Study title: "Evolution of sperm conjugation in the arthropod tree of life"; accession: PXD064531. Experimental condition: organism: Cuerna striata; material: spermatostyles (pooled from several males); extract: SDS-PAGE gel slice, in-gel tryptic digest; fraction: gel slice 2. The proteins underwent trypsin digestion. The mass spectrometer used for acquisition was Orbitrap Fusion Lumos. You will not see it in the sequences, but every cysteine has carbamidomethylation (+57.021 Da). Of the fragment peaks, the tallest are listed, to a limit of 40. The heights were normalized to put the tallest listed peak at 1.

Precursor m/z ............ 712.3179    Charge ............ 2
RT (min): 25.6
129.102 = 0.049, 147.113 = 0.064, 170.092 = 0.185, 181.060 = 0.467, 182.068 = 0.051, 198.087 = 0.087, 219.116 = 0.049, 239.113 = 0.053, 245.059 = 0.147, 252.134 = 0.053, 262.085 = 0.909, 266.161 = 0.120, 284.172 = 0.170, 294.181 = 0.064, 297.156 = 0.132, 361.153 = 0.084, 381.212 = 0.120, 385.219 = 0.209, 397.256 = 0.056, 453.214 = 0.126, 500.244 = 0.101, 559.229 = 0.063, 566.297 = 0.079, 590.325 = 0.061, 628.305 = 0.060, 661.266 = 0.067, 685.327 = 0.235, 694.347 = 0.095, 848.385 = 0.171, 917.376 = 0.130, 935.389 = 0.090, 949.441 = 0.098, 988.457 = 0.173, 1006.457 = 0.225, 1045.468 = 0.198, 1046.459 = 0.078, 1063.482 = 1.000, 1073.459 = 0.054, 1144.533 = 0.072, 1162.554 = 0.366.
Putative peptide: NM[+15.9949]VGGTYGQDTHK
Assignment confidence: 0.99
PTMs: oxidation on M2 | Formula: C58H90N18O22S | Calculated monoisotopic mass: 1422.6198 Da | Precursor error: +1.0 ppm | Bond coverage: 11 of 12 | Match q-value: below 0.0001 | Observed mass: 1422.621 Da | Order taken from the database: N1-M2
Ions assigned:
129.102 = 0.049 (y(1)-18), 147.113 = 0.064 (y(1)), 170.092 = 0.185 (?), 181.060 = 0.467 (?), 182.068 = 0.051 (?), 198.087 = 0.087 (b(2)-64), 219.116 = 0.049 (?), 239.113 = 0.053 (internal TH), 245.059 = 0.147 (b(2)-17), 252.134 = 0.053 (?), 262.085 = 0.909 (b(2)), 266.161 = 0.120 (y(2)-18), 284.172 = 0.170 (y(2)), 294.181 = 0.064 (?), 297.156 = 0.132 (b(3)-64), 361.153 = 0.084 (b(3)), 381.212 = 0.120 (?), 385.219 = 0.209 (y(3)), 397.256 = 0.056 (?), 453.214 = 0.126 (?), 500.244 = 0.101 (y(4)), 559.229 = 0.063 (?), 566.297 = 0.079 (?), 590.325 = 0.061 (?), 628.305 = 0.060 (y(5)), 661.266 = 0.067 (?), 685.327 = 0.235 (y(6)), 694.347 = 0.095 (?), 848.385 = 0.171 (y(7)), 917.376 = 0.130 (?), 935.389 = 0.090 (?), 949.441 = 0.098 (y(8)), 988.457 = 0.173 (y(9)-18), 1006.457 = 0.225 (y(9)), 1045.468 = 0.198 (y(10)-18), 1046.459 = 0.078 (y(10)-17), 1063.482 = 1.000 (y(10)), 1073.459 = 0.054 (?), 1144.533 = 0.072 (y(11)-18), 1162.554 = 0.366 (y(11)).